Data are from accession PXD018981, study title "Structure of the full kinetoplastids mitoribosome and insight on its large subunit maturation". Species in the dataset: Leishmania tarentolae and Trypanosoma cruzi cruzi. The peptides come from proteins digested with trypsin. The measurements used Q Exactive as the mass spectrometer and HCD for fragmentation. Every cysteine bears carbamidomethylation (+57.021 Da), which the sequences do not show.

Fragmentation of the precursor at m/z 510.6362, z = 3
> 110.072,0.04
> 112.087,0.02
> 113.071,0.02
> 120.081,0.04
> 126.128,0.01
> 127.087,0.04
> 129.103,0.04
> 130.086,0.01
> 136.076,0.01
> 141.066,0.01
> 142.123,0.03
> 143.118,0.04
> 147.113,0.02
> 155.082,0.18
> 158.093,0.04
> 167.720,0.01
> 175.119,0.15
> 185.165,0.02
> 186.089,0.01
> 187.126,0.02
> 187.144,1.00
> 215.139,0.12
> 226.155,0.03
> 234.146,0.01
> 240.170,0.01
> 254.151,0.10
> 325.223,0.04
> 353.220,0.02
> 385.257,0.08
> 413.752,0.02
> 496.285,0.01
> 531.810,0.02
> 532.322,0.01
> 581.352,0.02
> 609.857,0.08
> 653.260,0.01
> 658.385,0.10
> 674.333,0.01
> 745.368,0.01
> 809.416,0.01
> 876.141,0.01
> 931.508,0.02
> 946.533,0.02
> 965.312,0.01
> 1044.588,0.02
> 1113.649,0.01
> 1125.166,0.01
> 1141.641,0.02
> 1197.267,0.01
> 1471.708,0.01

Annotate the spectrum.
y1 = 175.12 | y3 = 385.26 | y7++ = 413.75 | y9++ = 531.81 | y10++ = 581.35 | y11++ = 609.86 | y12++ = 658.39 | b2 = 215.14 | y1-NH3 = 158.09 | y4-H2O = 496.29 | y8-NH3 = 946.53 | a2 = 187.14 | internal PG-CO = 127.09 | internal PG = 155.08 | internal PGV = 254.15 | internal PGVV = 353.22 | imm H = 110.07 | imm R-NH3 = 112.09

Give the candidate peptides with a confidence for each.
* TLPGVVHGVREPLR | firm, 99%